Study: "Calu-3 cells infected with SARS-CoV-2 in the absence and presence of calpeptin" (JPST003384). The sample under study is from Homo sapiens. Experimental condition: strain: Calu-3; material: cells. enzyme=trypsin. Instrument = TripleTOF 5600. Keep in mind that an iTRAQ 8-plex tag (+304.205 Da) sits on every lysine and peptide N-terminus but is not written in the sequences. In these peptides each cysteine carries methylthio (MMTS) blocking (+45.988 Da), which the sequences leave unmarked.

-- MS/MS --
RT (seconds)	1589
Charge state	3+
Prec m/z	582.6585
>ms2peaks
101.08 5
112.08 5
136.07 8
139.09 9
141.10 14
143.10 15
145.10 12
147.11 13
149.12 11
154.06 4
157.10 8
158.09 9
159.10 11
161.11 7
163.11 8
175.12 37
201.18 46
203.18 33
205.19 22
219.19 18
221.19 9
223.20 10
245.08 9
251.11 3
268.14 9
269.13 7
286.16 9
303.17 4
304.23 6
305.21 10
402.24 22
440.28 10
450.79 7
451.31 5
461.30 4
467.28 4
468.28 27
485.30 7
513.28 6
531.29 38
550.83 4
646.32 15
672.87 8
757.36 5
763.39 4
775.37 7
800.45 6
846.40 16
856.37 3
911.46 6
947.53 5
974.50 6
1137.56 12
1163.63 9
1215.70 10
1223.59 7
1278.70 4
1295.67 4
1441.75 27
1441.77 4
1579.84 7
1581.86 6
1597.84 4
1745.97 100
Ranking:
- YKAEDEVQR (99%)
Modified residues: only the fixed ones | Elemental formula: C62[13C]14H124N20[15N]2O24 | Neutral mass: 1744.954 Da | Order taken from the database: none
Fragment matches:
  175.12 y1
  303.17 y2
  402.24 y3
  531.29 y4
  646.32 y5
  775.37 y6
  846.40 y7
  1278.70 y8
  468.28 b1
  450.79 b2^2
  550.83 b4^2
  1215.70 b5
  672.87 b6^2
  158.09 y1-NH3
  286.16 y2-NH3
  513.28 y4-H2O
  757.36 y6-H2O
  440.28 a1
  1745.97 precursor
  136.07 Imm-Y